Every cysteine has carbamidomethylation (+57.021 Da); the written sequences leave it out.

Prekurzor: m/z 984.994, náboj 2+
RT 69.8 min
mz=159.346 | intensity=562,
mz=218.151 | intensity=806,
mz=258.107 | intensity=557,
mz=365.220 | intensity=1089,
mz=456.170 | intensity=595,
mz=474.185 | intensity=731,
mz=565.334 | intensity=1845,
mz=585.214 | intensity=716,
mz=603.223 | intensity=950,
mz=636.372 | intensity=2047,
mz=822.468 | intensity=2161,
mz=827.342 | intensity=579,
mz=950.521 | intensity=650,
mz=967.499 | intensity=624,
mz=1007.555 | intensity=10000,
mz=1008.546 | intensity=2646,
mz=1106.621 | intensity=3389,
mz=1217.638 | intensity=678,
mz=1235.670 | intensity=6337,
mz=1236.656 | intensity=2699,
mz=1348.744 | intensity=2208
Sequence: SSTTDEIEVGQSVASLFAK [0.99]
Modifications: none; Calculated monoisotopic mass: 1967.9688 Da; Cleavages seen: 10 of 18; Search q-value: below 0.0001; Species: Brucella abortus; Precursor neutral mass: 1967.973 Da; Order not fixed by the main ion series: S1-E6, S12-V13, S15-L16, A18-K19
Labelled peaks: 218.151 y2; 258.107 b3-H2O; 365.220 y3; 474.185 b5-H2O; 565.334 y5; 603.223 b6-H2O; 636.372 y6; 822.468 y8; 950.521 y9; 1007.555 y10; 1106.621 y11; 1217.638 y12-H2O; 1235.670 y12; 1348.744 y13

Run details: The sample is from Brucella abortus. Experimental condition: strain: 104-M; material: cells. The enzyme used for digestion was trypsin. Instrument: Q Exactive.